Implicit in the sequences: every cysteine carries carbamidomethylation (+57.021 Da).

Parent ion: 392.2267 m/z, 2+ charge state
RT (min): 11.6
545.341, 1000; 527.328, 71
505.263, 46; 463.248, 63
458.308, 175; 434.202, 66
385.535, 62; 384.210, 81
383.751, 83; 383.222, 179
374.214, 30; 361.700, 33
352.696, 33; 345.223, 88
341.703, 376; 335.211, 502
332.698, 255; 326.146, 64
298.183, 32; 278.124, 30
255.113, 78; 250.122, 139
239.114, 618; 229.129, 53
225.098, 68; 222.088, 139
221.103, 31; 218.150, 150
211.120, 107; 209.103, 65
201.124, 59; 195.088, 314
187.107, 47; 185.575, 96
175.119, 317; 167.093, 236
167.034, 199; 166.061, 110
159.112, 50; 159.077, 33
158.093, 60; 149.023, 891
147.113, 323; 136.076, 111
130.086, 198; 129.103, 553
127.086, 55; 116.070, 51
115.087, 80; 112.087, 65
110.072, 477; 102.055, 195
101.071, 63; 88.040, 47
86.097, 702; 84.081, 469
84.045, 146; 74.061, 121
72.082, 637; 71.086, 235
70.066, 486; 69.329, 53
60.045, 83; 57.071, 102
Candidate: THSIVAR - 98%
Formula: C33H58N12O10; Calculated monoisotopic mass: 782.4399 Da; Intensity explained: 45%; Backbone bonds with an ion: 5 of 6; Protein match: Methylenetetrahydrofolate reductase (metF, A0ABX6ELJ8); Position in protein: 61-67; Residues the ladder does not order: V5-A6
Annotation:
- imm. S, 60.045
- imm. V, 72.082
- a1, 74.061
- imm. L/I, 86.097
- imm. H, 110.072
- imm. R-NH3, 112.087
- y1-NH3, 158.093
- y1, 175.119
- int. SI, 201.124
- a2, 211.120
- b2-H2O, 221.103
- int. HS, 225.098
- y2-NH3, 229.129
- b2, 239.114
- b3, 326.146
- y6-H2O²⁺, 332.698
- y6²⁺, 341.703
- y3, 345.223
- parent-H2O²⁺, 383.222
- y4, 458.308
- y5-H2O, 527.328
- y5, 545.341

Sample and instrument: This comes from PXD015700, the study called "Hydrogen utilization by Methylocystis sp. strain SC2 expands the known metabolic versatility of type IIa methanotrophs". Sample origin: Methylocystis hydrogenophila. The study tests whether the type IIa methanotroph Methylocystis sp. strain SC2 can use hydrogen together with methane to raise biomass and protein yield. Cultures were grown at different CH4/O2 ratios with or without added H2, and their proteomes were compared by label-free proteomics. Sample details: strain: SC2; material: cells. Peptides were generated by digestion with trypsin. Acquisition was done on Q Exactive.